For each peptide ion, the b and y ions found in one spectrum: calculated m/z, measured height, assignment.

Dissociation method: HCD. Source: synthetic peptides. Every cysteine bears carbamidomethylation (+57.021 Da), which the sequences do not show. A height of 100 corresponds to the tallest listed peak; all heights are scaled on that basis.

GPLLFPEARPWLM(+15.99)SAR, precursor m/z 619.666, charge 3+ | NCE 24
(155.081, 10%) = b2;
(268.166, 18%) = b3;
(381.250, 10%) = b4;
(528.318, 13%) = b5;
(552.293, 5%) = y9^2+;
(616.814, 2%) = y10^2+;
(665.340, 100%) = y11^2+;
(738.874, 89%) = y12^2+;
(795.417, 45%) = y13^2+;
(851.958, 17%) = y14^2+

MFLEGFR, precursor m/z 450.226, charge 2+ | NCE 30
(175.119, 9%) = y1;
(279.116, 22%) = b2;
(322.187, 2%) = y2;
(379.209, 24%) = y3;
(392.200, 2%) = b3;
(508.251, 42%) = y4;
(621.336, 100%) = y5;
(768.404, 50%) = y6

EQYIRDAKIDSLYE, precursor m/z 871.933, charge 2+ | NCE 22
(148.060, 4%) = y1;
(258.108, 17%) = b2;
(311.124, 41%) = y2;
(421.172, 10%) = b3;
(424.208, 5%) = y3;
(502.762, 1%) = b8^2+;
(511.240, 16%) = y4;
(534.256, 4%) = b4;
(559.304, 7%) = b9^2+;
(616.817, 19%) = b10^2+;
(626.267, 12%) = y5;
(660.333, 18%) = b11^2+;
(690.357, 7%) = b5;
(716.875, 73%) = b12^2+;
(739.351, 11%) = y6;
(743.383, 8%) = y12^2+;
(798.407, 100%) = b13^2+;
(805.384, 22%) = b6;
(807.412, 29%) = y13^2+;
(867.446, 6%) = y7;
(876.421, 17%) = b7;
(938.483, 13%) = y8;
(1004.516, 16%) = b8;
(1117.600, 20%) = b9;
(1209.611, 1%) = y10;
(1232.627, 16%) = b10;
(1319.659, 4%) = b11;
(1322.695, 1%) = y11;
(1432.743, 6%) = b12;
(1485.758, 2%) = y12

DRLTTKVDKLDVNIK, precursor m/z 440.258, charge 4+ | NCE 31
(147.113, 84%) = y1;
(260.197, 29%) = y2;
(272.135, 19%) = b2;
(351.213, 4%) = y6^2+;
(358.208, 5%) = b6^2+;
(374.240, 19%) = y3;
(385.219, 31%) = b3;
(390.900, 8%) = b10^3+;
(391.240, 25%) = y10^3+;
(407.743, 12%) = b7^2+;
(415.261, 24%) = y7^2+;
(424.922, 7%) = y11^3+;
(429.242, 27%) = b11^3+;
(462.265, 5%) = b12^3+;
(465.256, 25%) = b8^2+;
(472.774, 23%) = y8^2+;
(473.308, 24%) = y4;
(486.267, 29%) = b4;
(496.299, 5%) = y13^3+;
(500.279, 15%) = b13^3+;
(522.308, 100%) = y9^2+;
(529.304, 59%) = b9^2+;
(585.846, 30%) = b10^2+;
(586.356, 34%) = y10^2+;
(587.315, 35%) = b5;
(588.335, 76%) = y5;
(636.880, 7%) = y11^2+;
(643.359, 19%) = b11^2+;
(692.893, 15%) = b12^2+;
(701.419, 23%) = y6;
(715.410, 17%) = b6;
(749.915, 26%) = b13^2+;
(814.478, 7%) = b7;
(829.514, 7%) = y7;
(929.505, 7%) = b8;
(944.541, 6%) = y8;
(1043.609, 4%) = y9

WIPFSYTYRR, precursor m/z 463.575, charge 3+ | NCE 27
(175.119, 2%) = y1;
(300.171, 3%) = b2;
(423.217, 2%) = y6^2+;
(496.751, 5%) = y7^2+;
(545.277, 100%) = y8^2+;
(601.819, 4%) = y9^2+

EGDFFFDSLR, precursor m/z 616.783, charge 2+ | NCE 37
(175.119, 28%) = y1;
(187.071, 3%) = b2;
(288.203, 7%) = y2;
(302.098, 15%) = b3;
(375.235, 71%) = y3;
(449.167, 2%) = b4;
(490.262, 42%) = y4;
(637.330, 100%) = y5;
(784.399, 67%) = y6;
(931.467, 17%) = y7;
(1046.494, 5%) = y8;
(1103.516, 4%) = y9

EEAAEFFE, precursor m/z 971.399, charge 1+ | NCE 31
(148.060, 19%) = y1;
(259.092, 60%) = b2;
(295.129, 72%) = y2;
(330.130, 100%) = b3;
(401.167, 68%) = b4;
(442.197, 13%) = y3;
(530.209, 53%) = b5;
(677.278, 21%) = b6

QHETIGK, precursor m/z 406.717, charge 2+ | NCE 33
(147.113, 56%) = y1;
(204.134, 100%) = y2;
(266.125, 6%) = b2;
(317.218, 22%) = y3;
(342.687, 22%) = y6^2+;
(395.167, 6%) = b3;
(418.266, 23%) = y4;
(547.309, 25%) = y5;
(666.321, 5%) = b6;
(684.367, 7%) = y6